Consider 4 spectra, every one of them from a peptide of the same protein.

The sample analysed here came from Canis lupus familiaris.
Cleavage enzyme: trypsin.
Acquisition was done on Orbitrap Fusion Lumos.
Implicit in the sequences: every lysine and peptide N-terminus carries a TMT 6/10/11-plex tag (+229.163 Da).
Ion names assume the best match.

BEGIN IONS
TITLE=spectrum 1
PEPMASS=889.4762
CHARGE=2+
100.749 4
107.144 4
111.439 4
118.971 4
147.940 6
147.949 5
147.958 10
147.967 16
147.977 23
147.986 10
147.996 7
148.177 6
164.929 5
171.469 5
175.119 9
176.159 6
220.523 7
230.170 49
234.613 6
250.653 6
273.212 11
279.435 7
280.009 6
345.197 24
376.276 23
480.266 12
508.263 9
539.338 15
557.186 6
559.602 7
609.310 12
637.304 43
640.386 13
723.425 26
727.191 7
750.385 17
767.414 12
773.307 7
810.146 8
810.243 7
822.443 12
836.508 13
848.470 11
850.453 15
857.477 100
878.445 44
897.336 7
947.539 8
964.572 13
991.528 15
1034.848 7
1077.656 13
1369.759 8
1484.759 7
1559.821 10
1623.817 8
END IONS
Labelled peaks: intact tag at 230.170, b(1) at 345.197, y(1) at 376.276, a(2) at 480.266, b(2) at 508.263, y(2) at 539.338, a(3) at 609.310, b(3) at 637.304, y(3) at 640.386, y(4)-CH4SO at 723.425, b(4) at 750.385, y(5)-CH4SO at 836.508, a(5) at 850.453, precursor-CH4SO^2 at 857.477, b(5) at 878.445, y(6)-CH4SO at 964.572, b(6) at 991.528, y(7)-CH4SO at 1077.656, y(9)-CH4SO at 1369.759
Candidates, best first:
1. DYELQLM[+15.9949]TYK (near certain)

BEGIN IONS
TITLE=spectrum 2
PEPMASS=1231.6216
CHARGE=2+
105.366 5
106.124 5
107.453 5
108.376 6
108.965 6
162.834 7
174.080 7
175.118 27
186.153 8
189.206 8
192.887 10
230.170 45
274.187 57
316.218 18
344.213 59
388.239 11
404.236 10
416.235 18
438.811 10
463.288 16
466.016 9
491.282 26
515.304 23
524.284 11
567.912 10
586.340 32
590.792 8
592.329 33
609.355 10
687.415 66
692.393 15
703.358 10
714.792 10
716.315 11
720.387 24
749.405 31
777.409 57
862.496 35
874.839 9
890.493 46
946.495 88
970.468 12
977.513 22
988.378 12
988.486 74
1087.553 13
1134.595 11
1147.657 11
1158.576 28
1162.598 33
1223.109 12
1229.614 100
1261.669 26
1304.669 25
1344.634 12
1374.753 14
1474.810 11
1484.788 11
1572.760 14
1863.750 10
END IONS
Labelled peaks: y(1) at 175.118, intact tag at 230.170, a(1) at 316.218, b(1) at 344.213, a(2) at 463.288, b(2) at 491.282, b(3) at 592.329, y(6) at 687.415, a(4) at 692.393, b(4)-NH3 at 703.358, b(4) at 720.387, b(5) at 777.409, a(6) at 862.496, b(6) at 890.493, y(9) at 946.495, y(11) at 1158.576, precursor-NH3^2 at 1223.109, y(12) at 1229.614, b(10) at 1304.669, y(13) at 1344.634, y(15) at 1572.760
Candidates, best first:
1. NFTQGLVEDAPDGSDASQLLR (near certain)

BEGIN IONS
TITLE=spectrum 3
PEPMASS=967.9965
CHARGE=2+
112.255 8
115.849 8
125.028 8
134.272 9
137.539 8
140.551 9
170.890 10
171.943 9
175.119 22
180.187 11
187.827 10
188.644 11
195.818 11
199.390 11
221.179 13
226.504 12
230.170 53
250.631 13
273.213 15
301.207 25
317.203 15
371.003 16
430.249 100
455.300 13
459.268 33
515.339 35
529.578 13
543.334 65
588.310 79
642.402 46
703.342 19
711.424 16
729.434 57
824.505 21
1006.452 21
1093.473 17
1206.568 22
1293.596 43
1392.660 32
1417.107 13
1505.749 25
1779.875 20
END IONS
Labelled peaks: y(1) at 175.119, intact tag at 230.170, a(1) at 273.213, b(1) at 301.207, b(2) at 430.249, y(4) at 459.268, a(3) at 515.339, b(3) at 543.334, y(5) at 588.310, b(4) at 642.402, y(6) at 703.342, b(5)-H2O at 711.424, b(5) at 729.434, b(6)-H2O at 824.505, y(9) at 1006.452, y(10) at 1093.473, y(11) at 1206.568, y(12) at 1293.596, y(13) at 1392.660, y(14) at 1505.749
Candidates, best first:
1. AELVSISSSEDEGNLR (near certain)

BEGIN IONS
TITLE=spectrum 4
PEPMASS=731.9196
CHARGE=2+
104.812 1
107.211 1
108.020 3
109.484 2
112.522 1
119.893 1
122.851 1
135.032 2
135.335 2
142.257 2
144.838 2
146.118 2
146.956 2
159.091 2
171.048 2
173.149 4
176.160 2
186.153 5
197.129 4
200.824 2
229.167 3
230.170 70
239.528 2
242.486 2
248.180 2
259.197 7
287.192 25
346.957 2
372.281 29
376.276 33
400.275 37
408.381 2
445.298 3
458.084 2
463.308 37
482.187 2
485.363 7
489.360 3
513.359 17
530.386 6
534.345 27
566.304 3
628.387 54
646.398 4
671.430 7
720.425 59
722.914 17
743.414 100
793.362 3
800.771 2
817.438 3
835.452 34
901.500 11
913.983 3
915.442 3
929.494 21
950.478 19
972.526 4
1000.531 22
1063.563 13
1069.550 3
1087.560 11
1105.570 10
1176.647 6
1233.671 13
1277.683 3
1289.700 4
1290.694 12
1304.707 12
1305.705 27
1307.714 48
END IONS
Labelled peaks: imm(W) at 159.091, intact tag at 230.170, a(1) at 259.197, b(1) at 287.192, a(2) at 372.281, y(1) at 376.276, b(2) at 400.275, y(2)-H2O at 445.298, y(2) at 463.308, a(3) at 485.363, b(3) at 513.359, y(3) at 534.345, b(4) at 628.387, y(4) at 720.425, precursor-H2O^2 at 722.914, b(5) at 743.414, y(5)-H2O at 817.438, y(5) at 835.452, a(6) at 901.500, b(6) at 929.494, y(6) at 950.478, b(7) at 1000.531, y(7) at 1063.563, b(8)-H2O at 1069.550, b(8) at 1087.560, y(8) at 1176.647
Candidates, best first:
1. GLLDDWASK (near certain)

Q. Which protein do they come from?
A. Actin cross-linking family 7 (MACF1, A0A8C0TGK1).